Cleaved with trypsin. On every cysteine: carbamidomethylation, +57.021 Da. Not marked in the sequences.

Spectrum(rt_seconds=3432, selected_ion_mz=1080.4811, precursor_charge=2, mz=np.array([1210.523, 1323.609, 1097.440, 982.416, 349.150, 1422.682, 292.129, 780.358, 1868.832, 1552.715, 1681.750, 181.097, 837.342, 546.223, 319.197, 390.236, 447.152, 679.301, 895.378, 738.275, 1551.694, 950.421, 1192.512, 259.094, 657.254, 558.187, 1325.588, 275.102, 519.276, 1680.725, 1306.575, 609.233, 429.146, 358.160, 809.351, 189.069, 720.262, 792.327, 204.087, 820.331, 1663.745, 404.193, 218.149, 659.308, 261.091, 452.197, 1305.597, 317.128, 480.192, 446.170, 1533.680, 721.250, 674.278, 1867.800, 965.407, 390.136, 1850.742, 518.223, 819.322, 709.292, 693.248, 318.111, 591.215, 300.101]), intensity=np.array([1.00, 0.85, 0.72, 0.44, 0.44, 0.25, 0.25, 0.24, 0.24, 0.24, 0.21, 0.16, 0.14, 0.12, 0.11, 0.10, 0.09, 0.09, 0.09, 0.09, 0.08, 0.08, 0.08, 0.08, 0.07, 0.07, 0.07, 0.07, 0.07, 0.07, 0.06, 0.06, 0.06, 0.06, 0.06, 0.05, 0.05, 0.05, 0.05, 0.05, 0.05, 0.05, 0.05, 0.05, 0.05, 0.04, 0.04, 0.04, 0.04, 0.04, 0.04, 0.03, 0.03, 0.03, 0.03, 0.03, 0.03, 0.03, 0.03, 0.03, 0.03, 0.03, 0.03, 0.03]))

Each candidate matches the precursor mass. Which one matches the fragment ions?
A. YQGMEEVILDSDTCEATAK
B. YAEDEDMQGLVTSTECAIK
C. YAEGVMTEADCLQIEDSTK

Pick A, YQGMEEVILDSDTCEATAK. The matched b and y ions number 20 for A, 2 for B and 0 for C.

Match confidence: near certain, 99%
Ion assignments:
ion	m/z
y11	1210.523
y12	1323.609
y10	1097.440
y9	982.416
b3	349.150
y13	1422.682
b2	292.129
y7	780.358
y17	1868.832
b7	837.342
y3	319.197
y4	390.236
int GMEE	447.152
y6	679.301
y8	895.378
b6	738.275
b8	950.421
y11-H2O	1192.512
int EE	259.094
b2-NH3	275.102
y5	519.276
y12-NH3	1306.575
b5	609.233
int EEV	358.160
a7	809.351
int GM	189.069
b6-H2O	720.262
y15-NH3	1663.745
y2	218.149
int ME	261.091
a4	452.197
y12-H2O	1305.597
int QGM	317.128
b4	480.192
int QGME	446.170
b6-NH3	721.250
int GME	318.111
b5-H2O	591.215
int GME-H2O	300.101